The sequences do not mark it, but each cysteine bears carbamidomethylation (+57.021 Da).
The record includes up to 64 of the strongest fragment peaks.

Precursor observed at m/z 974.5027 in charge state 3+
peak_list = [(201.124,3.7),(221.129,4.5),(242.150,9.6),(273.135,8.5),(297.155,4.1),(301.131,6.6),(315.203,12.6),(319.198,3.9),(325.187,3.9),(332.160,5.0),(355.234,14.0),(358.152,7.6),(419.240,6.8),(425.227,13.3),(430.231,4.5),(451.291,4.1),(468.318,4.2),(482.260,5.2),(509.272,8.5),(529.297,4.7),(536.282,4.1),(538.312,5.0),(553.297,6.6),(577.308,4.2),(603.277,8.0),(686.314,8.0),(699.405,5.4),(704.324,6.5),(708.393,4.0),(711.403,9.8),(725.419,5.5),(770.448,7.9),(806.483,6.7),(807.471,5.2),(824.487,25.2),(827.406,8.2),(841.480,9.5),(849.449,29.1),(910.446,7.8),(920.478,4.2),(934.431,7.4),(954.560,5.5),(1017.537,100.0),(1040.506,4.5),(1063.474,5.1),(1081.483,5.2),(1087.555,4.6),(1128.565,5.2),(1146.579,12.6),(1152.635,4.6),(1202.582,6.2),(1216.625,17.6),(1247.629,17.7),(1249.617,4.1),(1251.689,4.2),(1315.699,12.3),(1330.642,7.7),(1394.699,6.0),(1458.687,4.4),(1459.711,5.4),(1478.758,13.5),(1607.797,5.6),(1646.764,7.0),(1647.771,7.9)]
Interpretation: QLLIEAGVPTAFGETFTEPAPAQAYATK (99%)
Mods: none
Chemical formula: C134H205N31O42
Calculated monoisotopic mass: 2920.4858 Da
Error: +0.1 ppm
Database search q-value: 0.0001
Protein match: Phosphoribosylamine--glycine ligase (purD, P74232)
Protein's organism: Synechocystis sp.
Observed mass: 2920.486 Da
Order taken from the database: Q1-L2, E5-G7, P9-T15, P21-Q23, A26-K28
Interpreted peaks:
  1017.537 y10
  849.449 y8
  824.487 b8
  1247.629 y12
  355.234 b3
  425.227 y8 2+
  1146.579 y11
  242.150 b2
  509.272 y10 2+
  603.277 PTAFGE internal
  806.483 b8-H2O
  553.297 y5
  1394.699 y13
  725.419 b7
  1128.565 y11-H2O
  482.260 y4
  1040.506 y20-H2O 2+
  468.318 b4
  920.478 y9
  297.155 PAQ internal
  451.291 b4-NH3
  536.282 PAPAQA internal
  708.393 b7-NH3
  319.198 y3
  325.187 AGVP internal

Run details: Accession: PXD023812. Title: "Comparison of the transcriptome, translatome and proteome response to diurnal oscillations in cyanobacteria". The specimen is from Synechocystis sp. PCC 6803 substr. GT-I. Recorded for this sample: strain: PCC 6803 substrain GT-I; material: cells; medium: BG-11; setting: turbidostat photobioreactor, artificial day-night light regime, 7% CO2. Peptides were generated by digestion with trypsin. The instrument in this experiment was Q Exactive HF; ions were fragmented by HCD.